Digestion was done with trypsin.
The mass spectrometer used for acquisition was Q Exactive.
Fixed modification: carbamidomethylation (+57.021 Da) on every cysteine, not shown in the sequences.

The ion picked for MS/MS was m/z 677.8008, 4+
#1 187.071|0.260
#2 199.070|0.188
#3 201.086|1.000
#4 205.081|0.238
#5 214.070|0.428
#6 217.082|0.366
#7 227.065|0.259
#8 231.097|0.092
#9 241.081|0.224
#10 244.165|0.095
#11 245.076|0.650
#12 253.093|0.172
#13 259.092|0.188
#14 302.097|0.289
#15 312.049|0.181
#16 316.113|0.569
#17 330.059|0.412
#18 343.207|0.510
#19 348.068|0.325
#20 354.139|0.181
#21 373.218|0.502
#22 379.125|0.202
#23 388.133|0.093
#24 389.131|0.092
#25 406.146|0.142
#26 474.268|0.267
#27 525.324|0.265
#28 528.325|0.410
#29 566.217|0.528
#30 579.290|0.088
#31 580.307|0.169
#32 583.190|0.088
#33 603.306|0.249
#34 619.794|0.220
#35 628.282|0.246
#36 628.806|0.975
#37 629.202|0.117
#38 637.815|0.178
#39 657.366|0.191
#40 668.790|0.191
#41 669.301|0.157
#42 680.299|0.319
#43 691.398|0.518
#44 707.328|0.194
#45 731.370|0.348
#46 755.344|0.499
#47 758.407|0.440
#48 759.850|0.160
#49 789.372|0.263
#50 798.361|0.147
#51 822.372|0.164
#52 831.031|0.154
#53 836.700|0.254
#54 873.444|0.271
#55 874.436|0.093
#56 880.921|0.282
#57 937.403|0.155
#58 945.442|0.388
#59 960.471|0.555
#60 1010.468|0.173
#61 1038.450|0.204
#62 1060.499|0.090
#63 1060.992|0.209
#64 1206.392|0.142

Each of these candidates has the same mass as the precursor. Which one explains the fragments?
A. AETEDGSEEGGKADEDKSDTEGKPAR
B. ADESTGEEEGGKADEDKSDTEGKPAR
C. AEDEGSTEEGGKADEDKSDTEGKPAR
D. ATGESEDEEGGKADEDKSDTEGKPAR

Answer: C
Matched b and y fragment ions: 11 for A, 12 for B, 15 for C and 9 for D.

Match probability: 99%
Explained peaks: b2+ (201.086) | internal DEG (302.097) | b3+ (316.113) | y3+ (343.207) | internal DEGS (389.131) | y5+ (528.325) | y6+ (657.366) | y20+++ (707.328) | y22+++ (755.344) | y7+ (758.407) | y14++ (759.850) | y23+++ (798.361) | y24+++ (836.700) | y8+ (873.444) | y17++ (880.921) | y18++ (945.442) | y9+ (960.471)